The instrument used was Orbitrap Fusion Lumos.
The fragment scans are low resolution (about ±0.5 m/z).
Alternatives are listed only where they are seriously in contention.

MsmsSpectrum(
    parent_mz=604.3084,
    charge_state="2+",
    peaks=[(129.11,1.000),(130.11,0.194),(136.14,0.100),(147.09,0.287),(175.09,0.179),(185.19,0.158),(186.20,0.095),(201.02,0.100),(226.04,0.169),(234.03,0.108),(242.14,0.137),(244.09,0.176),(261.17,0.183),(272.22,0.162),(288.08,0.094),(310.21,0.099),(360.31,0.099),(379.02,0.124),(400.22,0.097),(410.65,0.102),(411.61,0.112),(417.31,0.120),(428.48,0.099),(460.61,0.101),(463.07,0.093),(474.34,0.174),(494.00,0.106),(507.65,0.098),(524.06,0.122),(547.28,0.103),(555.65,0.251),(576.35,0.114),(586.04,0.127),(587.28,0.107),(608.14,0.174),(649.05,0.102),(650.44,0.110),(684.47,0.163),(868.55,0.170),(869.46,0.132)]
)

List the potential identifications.
IKDS[Phospho]PLGGVNK
Confidence: 0.99

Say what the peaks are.
129.11: y1-H2O+
147.09: y1+
242.14: b2+
244.09: y2-NH3+
261.17: y2+
360.31: y3+
400.22: y4-NH3+
417.31: y4+
474.34: y5+
524.06: b4+
555.65: precursor-H3PO4++
684.47: y7+
868.55: y9-H3PO4+

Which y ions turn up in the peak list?
y1, y2, y3, y4, y5 and y7.

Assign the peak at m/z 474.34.
The signal at m/z 474.34 corresponds to y5+, namely the last 5 residues (GGVNK), charge 1+.

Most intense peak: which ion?
That's y1-H2O+ at m/z 129.11, in other words the last residue (K), charge 1+ after loss of water.